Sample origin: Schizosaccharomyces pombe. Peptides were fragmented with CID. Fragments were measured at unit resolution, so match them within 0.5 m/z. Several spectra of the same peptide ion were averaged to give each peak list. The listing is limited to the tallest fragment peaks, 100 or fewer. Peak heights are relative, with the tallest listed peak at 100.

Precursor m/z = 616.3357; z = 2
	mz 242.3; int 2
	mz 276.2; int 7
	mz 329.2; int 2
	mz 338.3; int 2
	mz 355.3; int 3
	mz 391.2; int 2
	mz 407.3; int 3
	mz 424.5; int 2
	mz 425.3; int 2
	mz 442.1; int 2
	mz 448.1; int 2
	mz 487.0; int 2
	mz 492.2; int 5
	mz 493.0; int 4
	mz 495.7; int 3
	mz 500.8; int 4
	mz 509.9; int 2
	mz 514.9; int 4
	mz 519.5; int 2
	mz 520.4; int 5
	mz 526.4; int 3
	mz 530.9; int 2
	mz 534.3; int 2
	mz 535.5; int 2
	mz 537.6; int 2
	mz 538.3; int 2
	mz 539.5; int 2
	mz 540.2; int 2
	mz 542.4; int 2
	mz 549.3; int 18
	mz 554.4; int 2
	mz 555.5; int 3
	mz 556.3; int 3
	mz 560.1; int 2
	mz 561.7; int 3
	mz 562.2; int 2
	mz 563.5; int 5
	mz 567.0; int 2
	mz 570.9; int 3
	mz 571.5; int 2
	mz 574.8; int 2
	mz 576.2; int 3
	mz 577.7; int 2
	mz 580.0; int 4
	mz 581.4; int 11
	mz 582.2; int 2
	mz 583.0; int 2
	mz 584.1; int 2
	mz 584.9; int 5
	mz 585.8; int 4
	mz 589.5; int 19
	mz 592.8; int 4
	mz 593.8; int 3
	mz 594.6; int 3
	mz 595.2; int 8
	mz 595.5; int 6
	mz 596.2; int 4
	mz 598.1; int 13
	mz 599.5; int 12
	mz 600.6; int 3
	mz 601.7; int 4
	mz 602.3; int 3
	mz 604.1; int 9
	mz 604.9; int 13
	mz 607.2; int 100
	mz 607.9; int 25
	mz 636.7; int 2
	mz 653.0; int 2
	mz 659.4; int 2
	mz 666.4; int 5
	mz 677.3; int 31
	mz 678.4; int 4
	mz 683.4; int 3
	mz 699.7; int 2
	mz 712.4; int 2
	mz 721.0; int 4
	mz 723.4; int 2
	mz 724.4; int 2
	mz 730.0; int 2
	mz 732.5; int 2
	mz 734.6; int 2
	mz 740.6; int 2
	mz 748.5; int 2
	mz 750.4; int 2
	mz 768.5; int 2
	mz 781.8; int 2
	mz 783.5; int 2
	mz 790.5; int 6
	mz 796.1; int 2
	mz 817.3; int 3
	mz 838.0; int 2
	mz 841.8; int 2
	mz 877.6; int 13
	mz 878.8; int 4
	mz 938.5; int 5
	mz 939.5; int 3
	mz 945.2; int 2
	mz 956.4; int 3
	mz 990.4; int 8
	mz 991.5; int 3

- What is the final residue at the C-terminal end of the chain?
  Arginine [R].

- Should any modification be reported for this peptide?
  No, nothing to report.

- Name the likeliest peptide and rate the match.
  QIISLGAGTDTR (0.99)

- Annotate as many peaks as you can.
  - 607.2: prec-H2O++
- 677.3: y7+
- 549.3: y5+
- 877.6: y9+
- 990.4: y10+
- 276.2: y2+
- 790.5: y8+
- 666.4: b7-NH3+
- 938.5: b10-H2O+
- 492.2: y4+
- 678.4: y7+ M+1
- 355.3: b3+
- 956.4: b10+
- 602.3: y6-H2O+
- 555.5: b5+
- 991.5: y10+ M+1
- 683.4: b7+
- 338.3: b3-NH3+
- 391.2: y3+
- 425.3: b4-NH3+
- 242.3: b2+

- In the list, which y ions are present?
  y2, y3, y4, y5, y7, y8, y9 and y10.

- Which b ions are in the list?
  b2, b3, b5, b7 and b10.

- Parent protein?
  Leucine carboxyl methyltransferase 1 (ppm1, O94257), residues 70 to 81.